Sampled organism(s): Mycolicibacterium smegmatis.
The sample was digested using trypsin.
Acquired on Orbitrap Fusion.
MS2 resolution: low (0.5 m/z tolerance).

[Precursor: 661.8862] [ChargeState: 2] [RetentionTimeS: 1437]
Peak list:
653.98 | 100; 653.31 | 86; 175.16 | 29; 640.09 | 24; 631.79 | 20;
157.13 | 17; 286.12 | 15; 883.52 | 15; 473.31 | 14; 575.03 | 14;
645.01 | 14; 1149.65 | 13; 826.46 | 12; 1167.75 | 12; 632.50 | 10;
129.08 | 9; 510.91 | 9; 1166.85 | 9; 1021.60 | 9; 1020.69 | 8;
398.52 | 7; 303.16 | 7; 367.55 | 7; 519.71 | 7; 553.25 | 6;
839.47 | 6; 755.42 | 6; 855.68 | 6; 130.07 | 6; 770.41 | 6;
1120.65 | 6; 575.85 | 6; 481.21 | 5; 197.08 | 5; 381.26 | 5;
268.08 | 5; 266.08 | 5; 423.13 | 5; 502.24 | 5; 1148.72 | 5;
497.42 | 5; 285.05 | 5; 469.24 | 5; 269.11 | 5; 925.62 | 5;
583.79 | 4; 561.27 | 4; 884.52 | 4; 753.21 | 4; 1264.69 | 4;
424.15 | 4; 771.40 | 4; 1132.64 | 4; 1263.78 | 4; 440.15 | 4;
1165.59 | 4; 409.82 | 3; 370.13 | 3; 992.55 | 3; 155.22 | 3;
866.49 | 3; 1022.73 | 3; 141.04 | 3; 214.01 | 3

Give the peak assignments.
175.16,y1+ +R
303.16,y2+ +Q
440.15,y3+ +H
553.25,y4+ +L
755.42,y6+ +TT
826.46,y7+ +A
925.62,y8+ +V
1166.85,y11+ +GAL
583.79,y11++
214.01,b2+ +RG
497.42,b5+ +ALV
770.41,b8+ +ATT
883.52,b9+ +L
157.13,y1-H2O+
286.12,y2-NH3+
423.13,y3-NH3+
1021.60,y9-NH3+
1149.65,y11-NH3+
197.08,b2-NH3+
268.08,b3-NH3+
381.26,b4-NH3+
866.49,b9-NH3+
129.08,a1+
469.24,a5+
1120.65,a11+
510.91,b10++ or y9-H2O++
575.03,b11++ or y11-H2O++
653.31,parent-H2O++
884.52,b9+ isotope
1022.73,y9-NH3+ isotope

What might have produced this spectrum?
RGALVATTLHQR
Certainty: 99%

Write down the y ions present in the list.
y1, y2, y3, y4, y6, y7, y8 and y11.

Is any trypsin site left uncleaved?
Missed after R1; count 1.

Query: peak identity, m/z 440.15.
m/z 440.15 corresponds to y3+, i.e. the last 3 residues (HQR), charge 1+.